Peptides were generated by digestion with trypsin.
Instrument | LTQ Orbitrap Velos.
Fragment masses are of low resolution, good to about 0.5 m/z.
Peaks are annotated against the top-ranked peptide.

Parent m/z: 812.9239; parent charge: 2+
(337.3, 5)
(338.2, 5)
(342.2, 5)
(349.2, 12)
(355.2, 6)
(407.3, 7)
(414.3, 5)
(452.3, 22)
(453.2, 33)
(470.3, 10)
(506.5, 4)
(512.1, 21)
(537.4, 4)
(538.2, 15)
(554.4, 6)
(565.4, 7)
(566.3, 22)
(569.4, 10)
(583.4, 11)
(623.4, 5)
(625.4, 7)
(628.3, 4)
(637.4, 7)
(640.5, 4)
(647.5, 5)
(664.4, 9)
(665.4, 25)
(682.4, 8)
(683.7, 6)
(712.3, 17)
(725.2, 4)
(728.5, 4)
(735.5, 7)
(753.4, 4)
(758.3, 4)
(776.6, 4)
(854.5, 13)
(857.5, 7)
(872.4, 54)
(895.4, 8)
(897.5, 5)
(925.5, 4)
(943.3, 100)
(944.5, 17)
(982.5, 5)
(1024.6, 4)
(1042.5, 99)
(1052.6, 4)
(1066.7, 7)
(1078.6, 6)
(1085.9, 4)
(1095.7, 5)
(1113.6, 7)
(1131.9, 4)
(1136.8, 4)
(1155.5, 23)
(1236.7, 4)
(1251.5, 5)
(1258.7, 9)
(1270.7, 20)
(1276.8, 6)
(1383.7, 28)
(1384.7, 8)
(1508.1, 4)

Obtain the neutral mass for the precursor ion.
It comes to 1623.833 Da, via (m/z − 1.00728) × 2.

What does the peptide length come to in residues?
14 residues in total.

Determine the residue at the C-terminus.
Lysine, i.e. K.

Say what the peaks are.
* 349.2 = y3
* 512.1 = y4
* 625.4 = y5
* 712.3 = y6
* 872.4 = y7
* 943.3 = y8
* 1042.5 = y9
* 1155.5 = y10
* 1270.7 = y11
* 1383.7 = y12
* 355.2 = b3
* 470.3 = b4
* 583.4 = b5
* 682.4 = b6
* 753.4 = b7
* 1113.6 = b10
* 854.5 = y7-H2O
* 925.5 = y8-H2O
* 1024.6 = y9-H2O
* 569.4 = y10-H2O 2+
* 337.3 = b3-H2O
* 338.2 = b3-NH3
* 452.3 = b4-H2O
* 453.2 = b4-NH3
* 565.4 = b5-H2O
* 566.3 = b5-NH3
* 664.4 = b6-H2O
* 665.4 = b6-NH3
* 735.5 = b7-H2O
* 895.4 = b8-H2O
* 982.5 = b9-H2O
* 1095.7 = b10-H2O
* 1258.7 = b11-H2O
* 944.5 = y8 13C
* 1384.7 = y12 13C

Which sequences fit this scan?
  QLLDIVAC(cam)SLYSDK: 99%

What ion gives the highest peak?
m/z 943.3 is assigned as y8, that is, the last 8 residues (ACSLYSDK), charge 1+.